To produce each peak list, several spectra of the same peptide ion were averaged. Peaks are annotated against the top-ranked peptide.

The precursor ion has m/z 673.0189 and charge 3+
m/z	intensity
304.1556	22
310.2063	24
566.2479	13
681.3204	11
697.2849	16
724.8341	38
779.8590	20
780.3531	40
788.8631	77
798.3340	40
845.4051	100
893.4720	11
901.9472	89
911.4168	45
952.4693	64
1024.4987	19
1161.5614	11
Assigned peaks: 304.1556 -> y2, 566.2479 -> y4, 697.2849 -> y5, 798.3340 -> y6, 911.4168 -> y7, 1024.4987 -> y8, 1161.5614 -> y9, 681.3204 -> y11^2, 724.8341 -> y12^2, 788.8631 -> y13^2, 845.4051 -> y14^2, 901.9472 -> y15^2, 952.4693 -> y16^2, 779.8590 -> y13-H2O^2, 310.2063 -> b3-H2O
Top candidate: ITIIQSAEHILTMFDER, 99%
Chemical formula: C89H145N23O28S; Calculated monoisotopic mass: 2016.0350 Da

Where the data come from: Derived from Zea mays. Fragmentation was done with CID.